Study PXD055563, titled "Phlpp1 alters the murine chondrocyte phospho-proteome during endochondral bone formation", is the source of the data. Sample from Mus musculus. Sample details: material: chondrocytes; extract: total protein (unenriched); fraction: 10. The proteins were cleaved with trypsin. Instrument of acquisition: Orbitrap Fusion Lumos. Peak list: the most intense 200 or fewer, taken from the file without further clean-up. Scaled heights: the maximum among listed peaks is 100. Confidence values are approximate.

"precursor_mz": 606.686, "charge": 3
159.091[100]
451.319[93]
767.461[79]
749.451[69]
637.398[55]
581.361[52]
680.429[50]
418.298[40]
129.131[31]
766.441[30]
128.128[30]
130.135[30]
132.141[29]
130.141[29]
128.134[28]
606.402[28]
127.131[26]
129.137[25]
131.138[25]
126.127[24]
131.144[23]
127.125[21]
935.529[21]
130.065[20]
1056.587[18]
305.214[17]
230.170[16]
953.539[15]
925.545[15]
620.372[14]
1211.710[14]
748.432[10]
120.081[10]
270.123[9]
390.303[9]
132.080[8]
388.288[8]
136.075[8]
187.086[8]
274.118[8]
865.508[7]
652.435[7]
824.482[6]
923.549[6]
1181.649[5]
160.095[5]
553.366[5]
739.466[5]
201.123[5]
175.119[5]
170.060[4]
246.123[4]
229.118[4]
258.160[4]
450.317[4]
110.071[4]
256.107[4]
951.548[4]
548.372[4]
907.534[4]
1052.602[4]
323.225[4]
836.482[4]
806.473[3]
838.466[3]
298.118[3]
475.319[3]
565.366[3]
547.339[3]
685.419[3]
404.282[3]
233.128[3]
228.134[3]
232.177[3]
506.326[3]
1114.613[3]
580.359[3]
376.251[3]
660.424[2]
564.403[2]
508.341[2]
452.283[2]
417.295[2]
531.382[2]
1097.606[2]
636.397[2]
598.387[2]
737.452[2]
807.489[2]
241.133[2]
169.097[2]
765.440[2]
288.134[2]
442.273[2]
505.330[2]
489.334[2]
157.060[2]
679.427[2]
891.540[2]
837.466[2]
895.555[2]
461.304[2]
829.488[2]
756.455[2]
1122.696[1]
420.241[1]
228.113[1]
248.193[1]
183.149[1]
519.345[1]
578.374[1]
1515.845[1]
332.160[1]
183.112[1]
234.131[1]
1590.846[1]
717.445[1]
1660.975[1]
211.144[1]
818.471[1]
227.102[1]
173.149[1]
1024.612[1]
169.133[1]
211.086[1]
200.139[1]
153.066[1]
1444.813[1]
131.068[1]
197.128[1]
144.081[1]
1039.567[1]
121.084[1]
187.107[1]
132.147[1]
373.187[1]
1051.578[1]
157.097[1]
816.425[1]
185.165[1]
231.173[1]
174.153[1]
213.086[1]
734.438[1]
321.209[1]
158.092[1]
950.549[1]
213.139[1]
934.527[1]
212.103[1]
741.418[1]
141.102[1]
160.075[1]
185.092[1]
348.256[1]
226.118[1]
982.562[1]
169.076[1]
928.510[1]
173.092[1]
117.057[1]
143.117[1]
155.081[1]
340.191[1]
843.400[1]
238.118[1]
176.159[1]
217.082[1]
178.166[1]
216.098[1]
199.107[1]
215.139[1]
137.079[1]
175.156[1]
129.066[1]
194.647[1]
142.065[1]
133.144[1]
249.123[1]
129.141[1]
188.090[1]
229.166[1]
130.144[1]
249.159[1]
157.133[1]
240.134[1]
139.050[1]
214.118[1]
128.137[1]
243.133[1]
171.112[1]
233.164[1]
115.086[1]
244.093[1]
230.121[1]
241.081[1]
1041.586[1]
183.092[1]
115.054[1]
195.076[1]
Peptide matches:
- (tmtpro)-LYVSWVEWK(tmtpro) - near certain
Mods: a TMTpro tag on the N-terminus and a TMTpro tag on K9 | Calculated monoisotopic mass: 1817.0373 Da | Share of listed intensity explained: 75% | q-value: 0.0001
Peak identities: y1+ (451.319); y2+ (637.398); y3+ (766.441); y4+ (865.508); y5+ (1051.578); b1+ (418.298); b2+ (581.361); b3+ (680.429); b4+ (767.461); b5+ (953.539); b6+ (1052.602); b7+ (1181.649); y2-NH3+ (620.372); y3-H2O+ (748.432); b4-H2O+ (749.451); b5-H2O+ (935.529); a1+ (390.303); a2+ (553.366); a3+ (652.435); a4+ (739.466); a5+ (925.545); a6+ (1024.612); internal-VS-H2O (169.097); internal-VS (187.107); internal-VE-CO (201.123); internal-VE (229.118); internal-SW-CO (246.123); internal-SW-H2O (256.107); internal-SW (274.118); internal-VSW (373.187); imm(Y) (136.075); imm(W) (159.091); intact tag (305.214); reporter (126.127); reporter (127.125); reporter (127.131); reporter (128.128); reporter (128.134); reporter (128.137); reporter (129.131); reporter (129.137); reporter (129.141); reporter (130.135); reporter (130.141); reporter (130.144); reporter (131.138); reporter (131.144); reporter (132.141); reporter (132.147); reporter (133.144); imm(Y) 13C (137.079); imm(W) 13C (160.095); internal-VE 13C (230.121)